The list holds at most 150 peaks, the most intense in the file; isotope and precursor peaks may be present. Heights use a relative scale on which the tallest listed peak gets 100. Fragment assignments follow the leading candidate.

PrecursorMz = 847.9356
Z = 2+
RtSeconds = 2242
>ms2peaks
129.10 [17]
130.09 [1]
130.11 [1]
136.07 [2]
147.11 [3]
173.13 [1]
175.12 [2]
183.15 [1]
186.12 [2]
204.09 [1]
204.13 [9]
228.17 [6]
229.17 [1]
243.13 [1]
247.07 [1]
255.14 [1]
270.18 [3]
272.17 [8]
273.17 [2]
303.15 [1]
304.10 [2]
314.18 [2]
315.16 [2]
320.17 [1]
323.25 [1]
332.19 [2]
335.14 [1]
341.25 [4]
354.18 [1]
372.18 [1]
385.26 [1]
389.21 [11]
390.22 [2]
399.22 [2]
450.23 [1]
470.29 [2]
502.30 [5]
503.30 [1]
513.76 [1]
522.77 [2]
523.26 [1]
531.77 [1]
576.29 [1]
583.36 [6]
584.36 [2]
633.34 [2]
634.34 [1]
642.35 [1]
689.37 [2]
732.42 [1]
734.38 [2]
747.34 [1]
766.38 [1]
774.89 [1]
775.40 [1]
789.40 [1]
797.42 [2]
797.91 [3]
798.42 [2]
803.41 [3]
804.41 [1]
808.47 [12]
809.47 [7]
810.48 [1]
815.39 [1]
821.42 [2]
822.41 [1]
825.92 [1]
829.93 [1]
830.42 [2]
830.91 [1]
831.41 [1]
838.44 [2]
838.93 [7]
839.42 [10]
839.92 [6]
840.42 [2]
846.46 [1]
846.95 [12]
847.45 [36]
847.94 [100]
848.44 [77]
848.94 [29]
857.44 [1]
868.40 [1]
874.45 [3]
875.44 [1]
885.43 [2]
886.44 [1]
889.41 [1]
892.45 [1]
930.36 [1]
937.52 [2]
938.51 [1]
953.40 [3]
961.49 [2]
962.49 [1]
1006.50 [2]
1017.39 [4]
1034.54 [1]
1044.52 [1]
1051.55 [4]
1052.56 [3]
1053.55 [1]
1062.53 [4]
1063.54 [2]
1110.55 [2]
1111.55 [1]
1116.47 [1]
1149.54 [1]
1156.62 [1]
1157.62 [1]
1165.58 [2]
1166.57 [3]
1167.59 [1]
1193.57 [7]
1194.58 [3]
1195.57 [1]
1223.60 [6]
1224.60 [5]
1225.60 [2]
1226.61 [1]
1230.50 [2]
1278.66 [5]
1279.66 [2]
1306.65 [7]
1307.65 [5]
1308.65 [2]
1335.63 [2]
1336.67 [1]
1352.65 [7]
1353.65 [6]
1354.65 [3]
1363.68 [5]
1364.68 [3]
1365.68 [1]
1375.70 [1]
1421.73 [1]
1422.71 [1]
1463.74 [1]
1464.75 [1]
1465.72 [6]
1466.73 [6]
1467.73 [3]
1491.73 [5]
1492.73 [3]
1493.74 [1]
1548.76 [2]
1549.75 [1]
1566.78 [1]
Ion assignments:
147.11 y1
204.13 y2
332.19 y3
389.21 y4
502.30 y5
633.34 y6
734.38 y7
821.42 y8
892.45 y9
1006.50 y10
1375.70 y13
320.17 b2
576.29 b4
689.37 b5
803.41 b6
874.45 b7
961.49 b8
1062.53 b9
531.77 b9^2
1193.57 b10
1306.65 b11
1363.68 b12
1491.73 b13
1548.76 b14
129.10 y1-H2O
130.09 y1-NH3
186.12 y2-H2O
314.18 y3-H2O
315.16 y3-NH3
372.18 y4-NH3
303.15 b2-NH3
1044.52 b9-H2O
522.77 b9-H2O^2
766.38 b14-NH3^2
846.46 a7
1034.54 a9
1165.58 a10
1278.66 a11
1463.74 a13
838.93 precursor-H2O^2
839.42 precursor-NH3^2
847.94 precursor^2
136.07 Imm-Y
130.11 y1-H2O 13C
390.22 y4 13C
503.30 y5 13C
523.26 b9-H2O^2 13C
634.34 y6 13C
804.41 b6 13C
839.92 precursor-NH3^2 13C
840.42 precursor-NH3^2 13C2
848.44 precursor^2 13C
848.94 precursor^2 13C2
962.49 b8 13C
1063.54 b9 13C
1194.58 b10 13C
1279.66 a11 13C
1307.65 b11 13C
1308.65 b11 13C2
1364.68 b12 13C
1365.68 b12 13C2
1464.75 a13 13C
1492.73 b13 13C
1493.74 b13 13C2
1549.75 b14 13C
Candidates, best first:
  YRQQLNASTMLGQGK (prob. 0.99)
Modified residues: none; Molecular formula: C71H119N23O23S; Monoisotopic mass: 1693.8570 Da; Intensity explained: 63%; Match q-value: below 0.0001; From protein: Multifunctional fusion protein (A0A7M7LJ07); Protein positions: 143-157; Protein's organism: Nasonia vitripennis; Order not fixed by the main ion series: Y1-R2

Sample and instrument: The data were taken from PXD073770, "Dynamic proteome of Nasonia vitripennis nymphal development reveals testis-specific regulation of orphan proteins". Taxon: Nasonia vitripennis. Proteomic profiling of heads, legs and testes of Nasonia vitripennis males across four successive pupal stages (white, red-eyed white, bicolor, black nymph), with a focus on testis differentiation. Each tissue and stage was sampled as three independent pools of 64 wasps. The sample was digested using trypsin. For these measurements the instrument was Q Exactive HF.